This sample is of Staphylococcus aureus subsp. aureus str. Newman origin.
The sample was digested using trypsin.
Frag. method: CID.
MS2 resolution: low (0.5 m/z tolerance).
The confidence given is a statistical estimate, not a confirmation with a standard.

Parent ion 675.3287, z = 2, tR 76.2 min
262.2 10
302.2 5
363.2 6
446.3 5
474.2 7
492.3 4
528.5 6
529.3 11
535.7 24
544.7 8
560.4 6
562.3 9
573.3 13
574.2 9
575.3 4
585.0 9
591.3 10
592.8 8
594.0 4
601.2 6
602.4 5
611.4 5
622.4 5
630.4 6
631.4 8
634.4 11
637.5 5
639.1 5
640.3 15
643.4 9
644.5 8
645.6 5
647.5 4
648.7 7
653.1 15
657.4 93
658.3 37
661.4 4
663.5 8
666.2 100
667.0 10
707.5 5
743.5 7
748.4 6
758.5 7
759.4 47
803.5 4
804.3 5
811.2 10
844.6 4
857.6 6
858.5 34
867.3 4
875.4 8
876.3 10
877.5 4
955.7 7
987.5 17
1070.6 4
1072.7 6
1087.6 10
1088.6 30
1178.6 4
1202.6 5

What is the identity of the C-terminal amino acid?
It is lysine (K).

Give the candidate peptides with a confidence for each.
- FNTEVTENLM(ox)K(+8) (confidence 0.99)

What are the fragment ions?
b2: 262.2
y2: 302.2
b3: 363.2
b4-H2O: 474.2
b4: 492.3
y4: 529.3
b5-H2O: 573.3
b5: 591.3
y5-H2O: 640.3
y5: 658.3
precursor-H2O++: 666.2
y6: 759.4
b7-H2O: 803.5
b7-NH3: 804.3
y7: 858.5
y8: 987.5
y9-H2O: 1070.6
y9: 1088.6
b10-NH3: 1178.6
y10: 1202.6

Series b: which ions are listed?
b2, b3, b4 and b5.

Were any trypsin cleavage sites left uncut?
It has none.